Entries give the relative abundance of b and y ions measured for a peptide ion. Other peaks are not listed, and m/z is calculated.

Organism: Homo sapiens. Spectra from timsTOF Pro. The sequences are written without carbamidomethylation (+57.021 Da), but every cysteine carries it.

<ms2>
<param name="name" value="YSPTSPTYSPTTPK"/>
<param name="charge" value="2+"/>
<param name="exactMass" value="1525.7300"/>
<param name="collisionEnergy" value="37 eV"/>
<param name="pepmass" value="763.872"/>
<m_z>1179.589 1078.542 991.509 894.457 793.409 734.336 630.346 543.314 536.235 345.213 251.103</m_z>
<relInt>307 224 147 433 272 70 419 999 461 671 405</relInt>
<label>"y11" "y10" "y9" "y8" "y7" "b7" "y6" "y5" "b5" "y3" "b2"</label>
</ms2>

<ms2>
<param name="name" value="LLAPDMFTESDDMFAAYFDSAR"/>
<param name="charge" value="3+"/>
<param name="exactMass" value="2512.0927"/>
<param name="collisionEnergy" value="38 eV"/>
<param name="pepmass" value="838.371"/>
<m_z>1466.618 1335.577 1293.557 1178.530 1143.970 1108.451 1047.489 1018.491 900.421 889.449 829.384 788.401 758.347 641.333 595.283 524.248 448.215 333.188 298.213</m_z>
<relInt>304 279 176 103 257 343 210 326 527 99 798 699 785 450 999 206 442 982 317</relInt>
<label>"b13" "b12" "y11" "y10" "y20²⁺" "y19²⁺" "y9" "b9" "y8" "b8" "y7" "b7" "y6" "b6" "y5" "y9²⁺" "y4" "y3" "b3"</label>
</ms2>

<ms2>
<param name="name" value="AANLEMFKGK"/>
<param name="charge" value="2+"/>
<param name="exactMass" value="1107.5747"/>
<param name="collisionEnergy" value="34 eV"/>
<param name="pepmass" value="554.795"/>
<m_z>1037.545 966.508 852.465 739.381 610.338 479.298 332.229 257.124</m_z>
<relInt>385 378 724 346 299 684 928 999</relInt>
<label>"y9" "y8" "y7" "y6" "y5" "y4" "y3" "b3"</label>
</ms2>

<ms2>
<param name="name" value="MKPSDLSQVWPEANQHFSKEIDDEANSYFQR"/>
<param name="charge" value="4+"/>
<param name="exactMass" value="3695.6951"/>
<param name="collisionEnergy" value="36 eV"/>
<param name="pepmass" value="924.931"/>
<m_z>1356.110 1263.070 1014.464 993.453 986.498 924.939 924.924 814.384 807.873 493.752 303.178</m_z>
<relInt>689 152 350 570 423 745 999 124 169 56 469</relInt>
<label>"y22²⁺" "y21²⁺" "y8" "y16²⁺" "b9" "b16²⁺" "y15²⁺" "y6" "y13²⁺" "b9²⁺" "y2"</label>
</ms2>